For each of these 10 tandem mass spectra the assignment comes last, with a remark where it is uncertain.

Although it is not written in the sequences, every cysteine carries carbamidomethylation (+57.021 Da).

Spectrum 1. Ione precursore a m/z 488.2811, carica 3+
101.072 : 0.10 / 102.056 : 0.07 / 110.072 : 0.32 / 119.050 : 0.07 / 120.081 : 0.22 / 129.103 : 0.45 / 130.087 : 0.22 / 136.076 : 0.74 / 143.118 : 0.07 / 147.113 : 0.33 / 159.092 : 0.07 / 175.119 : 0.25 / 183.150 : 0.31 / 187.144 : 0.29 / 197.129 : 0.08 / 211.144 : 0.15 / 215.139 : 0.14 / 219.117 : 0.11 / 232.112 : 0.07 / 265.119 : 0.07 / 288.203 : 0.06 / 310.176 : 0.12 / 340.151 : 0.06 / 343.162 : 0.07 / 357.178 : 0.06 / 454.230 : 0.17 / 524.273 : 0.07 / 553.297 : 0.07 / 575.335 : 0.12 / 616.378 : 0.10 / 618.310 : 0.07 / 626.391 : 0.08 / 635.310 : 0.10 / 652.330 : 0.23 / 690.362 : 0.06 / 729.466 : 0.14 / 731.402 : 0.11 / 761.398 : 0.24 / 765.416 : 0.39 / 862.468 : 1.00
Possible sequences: unidentified
Measured neutral mass: 1461.821 Da

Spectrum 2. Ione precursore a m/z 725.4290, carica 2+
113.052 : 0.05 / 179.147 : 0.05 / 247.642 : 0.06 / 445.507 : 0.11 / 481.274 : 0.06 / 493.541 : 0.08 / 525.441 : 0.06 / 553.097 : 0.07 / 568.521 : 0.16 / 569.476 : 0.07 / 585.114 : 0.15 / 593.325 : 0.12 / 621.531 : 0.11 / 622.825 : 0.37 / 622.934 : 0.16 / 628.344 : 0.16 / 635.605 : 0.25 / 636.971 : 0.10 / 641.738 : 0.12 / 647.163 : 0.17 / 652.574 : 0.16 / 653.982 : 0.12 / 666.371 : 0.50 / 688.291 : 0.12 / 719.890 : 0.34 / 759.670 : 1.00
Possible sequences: not identified
Measured neutral mass: 1448.843 Da

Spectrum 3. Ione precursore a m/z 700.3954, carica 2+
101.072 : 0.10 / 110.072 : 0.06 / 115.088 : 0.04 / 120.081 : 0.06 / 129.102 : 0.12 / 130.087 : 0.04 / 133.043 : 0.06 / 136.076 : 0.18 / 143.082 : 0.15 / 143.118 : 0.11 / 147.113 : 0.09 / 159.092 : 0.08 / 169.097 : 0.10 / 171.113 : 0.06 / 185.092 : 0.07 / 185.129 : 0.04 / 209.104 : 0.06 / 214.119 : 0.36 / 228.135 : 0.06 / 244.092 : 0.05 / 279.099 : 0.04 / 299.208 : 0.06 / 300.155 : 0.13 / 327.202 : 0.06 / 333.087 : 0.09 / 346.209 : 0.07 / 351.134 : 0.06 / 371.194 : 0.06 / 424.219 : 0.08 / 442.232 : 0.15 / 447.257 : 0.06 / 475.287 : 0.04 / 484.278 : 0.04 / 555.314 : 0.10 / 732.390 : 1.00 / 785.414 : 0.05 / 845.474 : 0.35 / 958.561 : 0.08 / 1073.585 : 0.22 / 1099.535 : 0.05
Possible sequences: unidentified
Measured neutral mass: 1398.776 Da

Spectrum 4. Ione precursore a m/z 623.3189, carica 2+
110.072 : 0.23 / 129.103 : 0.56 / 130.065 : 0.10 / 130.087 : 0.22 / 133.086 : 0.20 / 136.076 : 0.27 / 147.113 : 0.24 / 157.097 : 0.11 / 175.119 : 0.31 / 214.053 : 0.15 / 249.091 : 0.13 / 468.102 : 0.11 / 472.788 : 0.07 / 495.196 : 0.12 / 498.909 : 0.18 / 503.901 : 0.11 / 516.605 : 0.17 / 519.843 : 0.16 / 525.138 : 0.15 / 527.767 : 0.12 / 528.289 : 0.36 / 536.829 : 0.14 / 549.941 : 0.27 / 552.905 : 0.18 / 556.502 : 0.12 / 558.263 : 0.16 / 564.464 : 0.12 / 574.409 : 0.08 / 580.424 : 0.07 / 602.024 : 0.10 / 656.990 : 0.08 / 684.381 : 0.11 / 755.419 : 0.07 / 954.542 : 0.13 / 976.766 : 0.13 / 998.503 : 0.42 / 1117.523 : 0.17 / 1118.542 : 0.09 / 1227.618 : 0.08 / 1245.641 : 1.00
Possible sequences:
- KPDISSDEQVK - toss-up, 60%
- M(+15.99)TALERYAFK - long shot, 5%
- something unlisted - long shot, 35%
Measured neutral mass: 1244.623 Da
Ion assignments, taking the likeliest candidate:
- 129.103: y(1)-H2O
- 130.087: y(1)-NH3
- 147.113: y(1)
- 1117.523: y(10)

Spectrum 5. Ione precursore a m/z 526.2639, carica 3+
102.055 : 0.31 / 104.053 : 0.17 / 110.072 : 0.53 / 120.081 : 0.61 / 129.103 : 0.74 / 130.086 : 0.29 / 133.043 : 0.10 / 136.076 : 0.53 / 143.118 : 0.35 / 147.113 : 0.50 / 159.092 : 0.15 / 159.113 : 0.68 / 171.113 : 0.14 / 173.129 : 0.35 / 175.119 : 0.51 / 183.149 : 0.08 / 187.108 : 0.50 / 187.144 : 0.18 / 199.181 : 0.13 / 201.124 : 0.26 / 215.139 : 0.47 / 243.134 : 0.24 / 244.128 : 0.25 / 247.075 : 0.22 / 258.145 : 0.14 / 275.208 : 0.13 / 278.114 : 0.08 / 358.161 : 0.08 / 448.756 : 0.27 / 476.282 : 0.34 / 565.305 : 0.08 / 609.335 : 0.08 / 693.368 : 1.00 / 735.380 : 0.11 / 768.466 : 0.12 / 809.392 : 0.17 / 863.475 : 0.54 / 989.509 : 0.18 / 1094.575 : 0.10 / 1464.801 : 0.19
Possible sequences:
- IEMDVDELEDIKK - very likely, 85%
- something unlisted - long shot, 15%
Precursor mass error: -0.2 ppm | Protein match: Uncharacterized protein (Tb04.3I12.240, Q583F4) | Protein's organism: Trypanosoma brucei | Measured neutral mass: 1575.770 Da | Order taken from the database: I1-E2, M3-V5, D6-I11
Ion assignments:
- 102.055: immonium E
- 104.053: immonium M
- 129.103: y(1)-H2O
- 130.086: y(1)-NH3
- 147.113: y(1)
- 215.139: a(2)
- 243.134: b(2)
- 275.208: y(2)
- 989.509: y(8)

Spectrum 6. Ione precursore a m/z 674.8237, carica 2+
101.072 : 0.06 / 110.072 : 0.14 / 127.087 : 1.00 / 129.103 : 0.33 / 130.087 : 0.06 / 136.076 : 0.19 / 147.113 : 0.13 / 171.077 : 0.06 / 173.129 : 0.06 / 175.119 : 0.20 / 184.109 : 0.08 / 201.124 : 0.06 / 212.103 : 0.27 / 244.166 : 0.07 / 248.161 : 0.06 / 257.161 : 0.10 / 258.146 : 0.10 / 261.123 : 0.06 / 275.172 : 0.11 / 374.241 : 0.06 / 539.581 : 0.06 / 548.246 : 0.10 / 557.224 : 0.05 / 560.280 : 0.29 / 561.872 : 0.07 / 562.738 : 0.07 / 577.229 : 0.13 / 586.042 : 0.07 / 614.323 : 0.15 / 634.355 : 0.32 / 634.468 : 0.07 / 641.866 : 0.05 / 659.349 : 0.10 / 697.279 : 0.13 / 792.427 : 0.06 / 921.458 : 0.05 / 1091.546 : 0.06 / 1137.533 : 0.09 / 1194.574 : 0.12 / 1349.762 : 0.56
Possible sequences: none found
Measured neutral mass: 1347.633 Da

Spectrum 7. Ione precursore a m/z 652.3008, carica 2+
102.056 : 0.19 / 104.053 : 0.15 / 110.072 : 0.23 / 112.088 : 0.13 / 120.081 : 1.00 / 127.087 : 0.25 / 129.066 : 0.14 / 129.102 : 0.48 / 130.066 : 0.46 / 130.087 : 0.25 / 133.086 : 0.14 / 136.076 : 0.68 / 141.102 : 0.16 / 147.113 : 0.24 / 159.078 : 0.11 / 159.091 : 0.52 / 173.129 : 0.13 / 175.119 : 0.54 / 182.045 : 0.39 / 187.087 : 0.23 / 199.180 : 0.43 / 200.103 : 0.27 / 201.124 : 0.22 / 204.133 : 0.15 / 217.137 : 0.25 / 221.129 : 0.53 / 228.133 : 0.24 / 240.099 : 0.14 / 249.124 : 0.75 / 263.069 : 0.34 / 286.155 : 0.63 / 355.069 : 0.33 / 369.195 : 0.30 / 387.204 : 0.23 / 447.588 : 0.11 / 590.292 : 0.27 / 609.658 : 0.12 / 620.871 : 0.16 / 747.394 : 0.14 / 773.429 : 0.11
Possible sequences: no confident match
Measured neutral mass: 1302.587 Da

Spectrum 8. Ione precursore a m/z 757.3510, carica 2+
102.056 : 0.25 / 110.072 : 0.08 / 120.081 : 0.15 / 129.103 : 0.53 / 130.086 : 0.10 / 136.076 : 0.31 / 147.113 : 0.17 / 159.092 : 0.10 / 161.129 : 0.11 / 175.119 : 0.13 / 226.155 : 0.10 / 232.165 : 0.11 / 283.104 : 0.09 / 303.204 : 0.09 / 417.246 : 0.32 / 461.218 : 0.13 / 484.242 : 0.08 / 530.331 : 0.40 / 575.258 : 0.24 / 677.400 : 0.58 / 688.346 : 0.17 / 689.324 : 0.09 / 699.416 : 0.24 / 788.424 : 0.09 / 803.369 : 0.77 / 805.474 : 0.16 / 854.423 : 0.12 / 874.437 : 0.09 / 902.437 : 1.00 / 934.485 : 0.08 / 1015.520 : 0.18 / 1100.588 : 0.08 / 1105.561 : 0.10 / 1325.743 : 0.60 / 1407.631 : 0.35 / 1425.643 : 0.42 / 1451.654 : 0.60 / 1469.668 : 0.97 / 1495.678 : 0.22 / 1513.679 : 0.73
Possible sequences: none found
Measured neutral mass: 1512.687 Da

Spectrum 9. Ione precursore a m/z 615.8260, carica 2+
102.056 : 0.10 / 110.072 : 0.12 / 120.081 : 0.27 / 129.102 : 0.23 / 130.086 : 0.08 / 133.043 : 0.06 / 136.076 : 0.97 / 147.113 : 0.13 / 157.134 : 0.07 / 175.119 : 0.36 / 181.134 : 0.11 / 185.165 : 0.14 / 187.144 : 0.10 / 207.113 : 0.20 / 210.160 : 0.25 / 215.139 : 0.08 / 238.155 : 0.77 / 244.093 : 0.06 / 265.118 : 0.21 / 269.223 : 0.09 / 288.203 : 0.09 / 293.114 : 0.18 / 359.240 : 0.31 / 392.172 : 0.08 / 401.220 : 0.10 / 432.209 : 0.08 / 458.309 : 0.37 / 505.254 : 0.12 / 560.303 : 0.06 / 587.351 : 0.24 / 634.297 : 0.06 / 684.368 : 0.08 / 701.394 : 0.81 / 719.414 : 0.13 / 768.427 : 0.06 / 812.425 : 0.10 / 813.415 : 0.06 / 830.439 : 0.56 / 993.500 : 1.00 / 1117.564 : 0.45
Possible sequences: unknown
Measured neutral mass: 1229.637 Da

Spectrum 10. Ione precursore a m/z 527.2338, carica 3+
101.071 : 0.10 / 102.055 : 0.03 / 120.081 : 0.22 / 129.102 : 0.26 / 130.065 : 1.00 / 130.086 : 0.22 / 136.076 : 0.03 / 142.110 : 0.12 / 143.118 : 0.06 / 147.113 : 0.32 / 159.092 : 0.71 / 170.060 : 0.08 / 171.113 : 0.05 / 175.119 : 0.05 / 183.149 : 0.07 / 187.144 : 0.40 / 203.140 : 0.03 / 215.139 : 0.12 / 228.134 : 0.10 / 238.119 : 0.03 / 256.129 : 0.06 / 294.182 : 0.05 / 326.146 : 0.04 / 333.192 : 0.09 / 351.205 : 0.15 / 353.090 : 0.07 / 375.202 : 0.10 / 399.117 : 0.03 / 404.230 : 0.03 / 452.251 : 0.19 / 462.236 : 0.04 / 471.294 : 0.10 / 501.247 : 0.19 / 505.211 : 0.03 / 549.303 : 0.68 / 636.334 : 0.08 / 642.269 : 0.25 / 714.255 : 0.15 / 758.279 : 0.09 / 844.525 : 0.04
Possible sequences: no confident match
Measured neutral mass: 1578.680 Da

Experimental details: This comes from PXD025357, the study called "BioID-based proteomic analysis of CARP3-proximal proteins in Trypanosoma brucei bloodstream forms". Material from Trypanosoma brucei was analysed. BioID streptavidin enrichment; short SDS-PAGE single band, reduction, alkylation, in-gel trypsin digest; nanoLC C18 108 min gradient on Q Exactive, positive mode, top-12 data-dependent HCD. Peptides were generated by digestion with trypsin. Analysis was carried out on Q Exactive. Fragments with a clear isotope pattern were recalculated as singly charged ions.